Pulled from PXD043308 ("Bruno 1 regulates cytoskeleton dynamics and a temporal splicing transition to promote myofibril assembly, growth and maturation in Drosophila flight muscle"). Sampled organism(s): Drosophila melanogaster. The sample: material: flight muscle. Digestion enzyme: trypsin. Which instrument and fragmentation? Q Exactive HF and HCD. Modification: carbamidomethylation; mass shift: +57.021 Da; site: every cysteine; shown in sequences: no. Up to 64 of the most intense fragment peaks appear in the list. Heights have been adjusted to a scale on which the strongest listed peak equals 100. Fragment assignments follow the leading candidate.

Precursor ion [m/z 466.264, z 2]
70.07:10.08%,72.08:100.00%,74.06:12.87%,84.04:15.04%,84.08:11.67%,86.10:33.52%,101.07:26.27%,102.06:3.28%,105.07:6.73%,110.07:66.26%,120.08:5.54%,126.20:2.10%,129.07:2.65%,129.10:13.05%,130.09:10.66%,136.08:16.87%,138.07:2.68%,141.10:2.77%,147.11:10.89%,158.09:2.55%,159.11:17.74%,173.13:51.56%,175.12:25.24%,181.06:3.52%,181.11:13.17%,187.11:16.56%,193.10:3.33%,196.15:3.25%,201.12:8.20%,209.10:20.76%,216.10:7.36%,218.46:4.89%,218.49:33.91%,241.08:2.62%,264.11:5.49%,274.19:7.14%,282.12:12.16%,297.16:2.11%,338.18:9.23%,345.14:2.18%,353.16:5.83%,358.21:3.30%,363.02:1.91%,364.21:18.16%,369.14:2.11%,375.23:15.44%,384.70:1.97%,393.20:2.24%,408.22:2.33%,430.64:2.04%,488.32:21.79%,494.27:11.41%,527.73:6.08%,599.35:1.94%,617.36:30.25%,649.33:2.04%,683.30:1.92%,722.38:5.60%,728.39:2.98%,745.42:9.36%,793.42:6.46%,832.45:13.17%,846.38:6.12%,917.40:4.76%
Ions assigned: y1 +R 175.12 | y2 +V 274.19 | y3 +T 375.23 | y4 +L 488.32 | y5 +E 617.36 | y6 +Q 745.42 | y7 +S 832.45 | b2 +VS 187.11 | y1-NH3 158.09 | y3-NH3 358.21 | y5-H2O 599.35 | y6-NH3 728.39 | y6-H2O++ 364.21 | y7-NH3++ 408.22 | b3-H2O 297.16 | a2 159.11 | internal TV-CO 173.13 | internal TV 201.12 | internal SQ 216.10 | internal SQE 345.14 | Imm-V 72.08 | Imm-T 74.06 | Imm-E-H2O 84.04 | Imm-L/I 86.10 | Imm-Q 101.07 | Imm-E 102.06
Proposed sequence: VSQELTVR
P(correct): 0.99
Molecular formula: C39H70N12O14
Share of listed intensity explained: 57%
Cleavages seen: 7 of 7
Order not shown by the fragments: none